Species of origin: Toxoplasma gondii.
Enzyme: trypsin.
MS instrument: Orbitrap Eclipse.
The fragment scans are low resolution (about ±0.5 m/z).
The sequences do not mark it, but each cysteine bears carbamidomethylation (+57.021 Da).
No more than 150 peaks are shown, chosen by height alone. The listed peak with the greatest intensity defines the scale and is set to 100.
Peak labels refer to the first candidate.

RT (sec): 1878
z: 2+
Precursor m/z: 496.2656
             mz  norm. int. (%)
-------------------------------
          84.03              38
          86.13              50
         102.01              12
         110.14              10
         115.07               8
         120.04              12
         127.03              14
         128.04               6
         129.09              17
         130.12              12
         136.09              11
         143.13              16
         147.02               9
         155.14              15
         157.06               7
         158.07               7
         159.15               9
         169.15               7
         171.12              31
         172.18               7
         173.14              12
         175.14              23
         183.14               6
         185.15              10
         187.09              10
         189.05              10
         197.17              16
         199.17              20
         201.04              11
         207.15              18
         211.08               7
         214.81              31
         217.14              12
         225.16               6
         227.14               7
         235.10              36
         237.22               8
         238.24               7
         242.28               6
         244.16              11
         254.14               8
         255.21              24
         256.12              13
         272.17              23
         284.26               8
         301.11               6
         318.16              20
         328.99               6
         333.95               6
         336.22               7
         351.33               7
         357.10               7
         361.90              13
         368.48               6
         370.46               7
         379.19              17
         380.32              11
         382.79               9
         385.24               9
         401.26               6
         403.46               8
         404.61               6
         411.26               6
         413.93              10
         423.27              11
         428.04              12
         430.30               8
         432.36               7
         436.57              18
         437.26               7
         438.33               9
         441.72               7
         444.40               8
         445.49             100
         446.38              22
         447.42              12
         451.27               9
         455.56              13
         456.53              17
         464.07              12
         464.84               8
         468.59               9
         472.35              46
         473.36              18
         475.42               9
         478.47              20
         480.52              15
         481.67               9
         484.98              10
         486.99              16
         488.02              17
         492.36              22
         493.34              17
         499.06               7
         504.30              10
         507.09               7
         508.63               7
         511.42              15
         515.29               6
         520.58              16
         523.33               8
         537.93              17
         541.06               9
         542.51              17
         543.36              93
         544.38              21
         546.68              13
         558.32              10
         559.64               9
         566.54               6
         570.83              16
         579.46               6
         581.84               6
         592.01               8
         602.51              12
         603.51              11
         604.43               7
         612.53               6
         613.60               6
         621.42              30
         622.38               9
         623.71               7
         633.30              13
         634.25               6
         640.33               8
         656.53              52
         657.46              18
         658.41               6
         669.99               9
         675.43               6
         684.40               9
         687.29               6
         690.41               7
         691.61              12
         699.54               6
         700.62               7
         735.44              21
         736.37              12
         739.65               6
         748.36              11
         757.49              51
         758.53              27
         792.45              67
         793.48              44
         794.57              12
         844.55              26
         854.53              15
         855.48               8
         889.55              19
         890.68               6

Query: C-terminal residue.
Arginine (R).

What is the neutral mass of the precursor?
Result 990.517 Da; calc: (m/z − 1.00728) × 2.

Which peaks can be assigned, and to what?
86.13 is immonium L/I, 120.04 is a1, 175.14 is y1, 207.15 is a2, 217.14 is b2-H2O, 235.10 is b2, 255.21 is y2-NH3, 272.17 is y2, 318.16 is b3-H2O, 336.22 is b3, 385.24 is y3, 472.35 is y4, 473.36 is y4 13C, 543.36 is y5, 544.38 is y5 13C, 656.53 is y6, 657.46 is y6 13C, 757.49 is y7, 758.53 is y7 13C, 844.55 is y8

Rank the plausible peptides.
* M(+15.99)STLASLPR, probability 0.99